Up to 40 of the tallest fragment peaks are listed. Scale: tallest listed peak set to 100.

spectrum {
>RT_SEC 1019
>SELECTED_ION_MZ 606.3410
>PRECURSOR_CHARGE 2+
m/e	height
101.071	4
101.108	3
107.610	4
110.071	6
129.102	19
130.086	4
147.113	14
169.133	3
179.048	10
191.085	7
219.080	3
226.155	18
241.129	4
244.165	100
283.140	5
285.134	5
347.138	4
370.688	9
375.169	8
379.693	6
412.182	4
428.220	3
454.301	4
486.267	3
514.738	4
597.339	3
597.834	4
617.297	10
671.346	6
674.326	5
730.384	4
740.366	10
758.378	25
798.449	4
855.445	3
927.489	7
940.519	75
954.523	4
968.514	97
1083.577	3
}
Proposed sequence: TRVEANSPLPK, probability 99%
Monoisotopic mass: 1210.6670 Da
Mass error: +0.4 ppm
Cleavages seen: 7 of 10
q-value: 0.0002
Order not fixed by the main ion series: T1-R2, V3-E4, A5-N6
Ion assignments: 147.113 (y1); 244.165 (y2); 454.301 (y4); 954.523 (y9); 486.267 (b4); 671.346 (b6); 758.378 (b7); 379.693 (b7++); 428.220 (b8++); 968.514 (b9); 129.102 (y1-H2O); 130.086 (y1-NH3); 226.155 (y2-H2O); 241.129 (b2-NH3); 740.366 (b7-H2O); 370.688 (b7-H2O++); 730.384 (a7); 940.519 (a9); 597.339 (parent-H2O++); 101.108 (imm. K)

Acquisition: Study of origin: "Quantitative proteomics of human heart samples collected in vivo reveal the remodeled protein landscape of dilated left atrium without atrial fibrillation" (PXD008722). The sample derives from Homo sapiens. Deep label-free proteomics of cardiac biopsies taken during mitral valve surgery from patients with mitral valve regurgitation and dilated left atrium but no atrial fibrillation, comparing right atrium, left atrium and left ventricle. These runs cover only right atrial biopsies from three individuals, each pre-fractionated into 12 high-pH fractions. Conditions of this sample: material: right atrium biopsy; clinical group: mitral valve regurgitation; fraction: 1. The peptides come from proteins digested with trypsin. The mass spectrometer used was Q Exactive, with HCD as the fragmentation method.